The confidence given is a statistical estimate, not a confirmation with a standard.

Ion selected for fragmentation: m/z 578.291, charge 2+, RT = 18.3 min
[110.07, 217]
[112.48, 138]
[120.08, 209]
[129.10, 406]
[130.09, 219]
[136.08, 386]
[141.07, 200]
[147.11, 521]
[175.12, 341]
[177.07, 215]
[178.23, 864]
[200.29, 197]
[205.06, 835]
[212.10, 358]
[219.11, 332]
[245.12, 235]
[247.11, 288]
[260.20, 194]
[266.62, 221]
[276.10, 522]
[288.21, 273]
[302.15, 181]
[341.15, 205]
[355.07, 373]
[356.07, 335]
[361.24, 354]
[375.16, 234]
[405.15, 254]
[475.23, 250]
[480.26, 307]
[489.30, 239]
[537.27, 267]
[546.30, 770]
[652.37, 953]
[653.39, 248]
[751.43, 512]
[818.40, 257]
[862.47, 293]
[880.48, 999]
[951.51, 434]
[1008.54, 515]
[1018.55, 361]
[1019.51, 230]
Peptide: M[+15.9949]GAEVYQTLK
Confidence: 99%
Monoisotopic mass: 1154.5642 Da | Matched intensity: 55% | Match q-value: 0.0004 | Order not shown by the fragments: none
Matched peaks:
y1-H2O 129.10
y1-NH3 130.09
imm Y 136.08
b2-CH4SO 141.07
y1 147.11
a2 177.07
b2 205.06
b3-CH4SO 212.10
y2 260.20
b3 276.10
b4-CH4SO 341.15
y3 361.24
b4 405.15
y4 489.30
y5 652.37
y6 751.43
y7-H2O 862.47
y7 880.48
y8 951.51
y9 1008.54

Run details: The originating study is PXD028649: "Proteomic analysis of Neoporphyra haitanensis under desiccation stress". Sampled organism(s): Pyropia haitanensis. Freeze-dried thalli lysed in SDT buffer, acetone-precipitated, trypsin-digested, desalted; peptides fractionated and analysed by nano-LC (Easy-nLC 1200, PepMap C18) MS/MS on an Orbitrap Fusion Lumos; label-free quantification. Experimental condition: material: thalli; treatment: desiccation to 5% relative water content. The protease used was trypsin. Precursors were fragmented using HCD; instrument: Orbitrap Fusion Lumos.